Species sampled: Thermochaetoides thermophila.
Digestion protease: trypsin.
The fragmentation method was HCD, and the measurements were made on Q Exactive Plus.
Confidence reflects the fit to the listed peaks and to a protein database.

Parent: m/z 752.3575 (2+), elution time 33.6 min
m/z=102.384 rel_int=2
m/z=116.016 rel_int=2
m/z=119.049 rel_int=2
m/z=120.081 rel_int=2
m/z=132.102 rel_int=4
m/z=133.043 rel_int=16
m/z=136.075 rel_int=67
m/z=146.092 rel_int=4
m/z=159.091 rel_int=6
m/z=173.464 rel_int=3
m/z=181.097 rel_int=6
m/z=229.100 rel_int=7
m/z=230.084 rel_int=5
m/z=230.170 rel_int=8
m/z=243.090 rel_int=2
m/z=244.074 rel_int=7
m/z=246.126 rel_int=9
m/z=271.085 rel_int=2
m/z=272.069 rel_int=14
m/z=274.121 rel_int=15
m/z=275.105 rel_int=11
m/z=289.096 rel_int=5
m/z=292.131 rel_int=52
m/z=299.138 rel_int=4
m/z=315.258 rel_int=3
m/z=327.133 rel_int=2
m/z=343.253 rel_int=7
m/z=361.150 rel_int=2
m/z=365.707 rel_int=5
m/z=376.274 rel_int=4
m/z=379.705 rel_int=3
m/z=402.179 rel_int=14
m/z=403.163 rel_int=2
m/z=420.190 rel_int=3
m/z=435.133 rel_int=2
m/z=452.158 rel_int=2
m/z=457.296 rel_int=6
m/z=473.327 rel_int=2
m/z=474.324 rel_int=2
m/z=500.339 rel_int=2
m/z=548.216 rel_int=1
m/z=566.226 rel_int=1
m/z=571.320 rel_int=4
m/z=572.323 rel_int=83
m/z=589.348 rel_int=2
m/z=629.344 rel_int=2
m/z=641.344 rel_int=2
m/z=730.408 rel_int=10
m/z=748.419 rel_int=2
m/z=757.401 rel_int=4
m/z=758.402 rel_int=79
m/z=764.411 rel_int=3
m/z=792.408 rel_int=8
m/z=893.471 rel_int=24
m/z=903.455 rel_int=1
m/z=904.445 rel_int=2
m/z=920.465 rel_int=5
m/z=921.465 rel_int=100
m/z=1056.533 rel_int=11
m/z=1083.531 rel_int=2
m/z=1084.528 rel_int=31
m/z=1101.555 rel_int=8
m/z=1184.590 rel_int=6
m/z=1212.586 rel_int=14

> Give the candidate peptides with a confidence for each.
[TMT6plex]-LNDWYYQC[Carbamidomethyl]L
Est. probability: 0.99
Close rivals: n/a

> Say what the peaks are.
132.102 [y1] | 133.043 [imm(C(cam))] | 136.075 [imm(Y)] | 159.091 [imm(W)] | 230.170 [whole tag] | 274.121 [y2-H2O] | 289.096 [int(QC[Carbamidomethyl])] | 292.131 [y2] | 299.138 [int(YY-CO)] | 315.258 [a1] | 327.133 [int(YY)] | 343.253 [b1] | 402.179 [y3-H2O] | 403.163 [y3-NH3] | 420.190 [y3] | 452.158 [int(YQC[Carbamidomethyl])] | 457.296 [b2] | 566.226 [y4-NH3] | 572.323 [b3] | 730.408 [a4] | 758.402 [b4] | 893.471 [a5] | 903.455 [b5-H2O] | 904.445 [b5-NH3] | 921.465 [b5] | 1056.533 [a6] | 1084.528 [b6] | 1184.590 [a7] | 1212.586 [b7]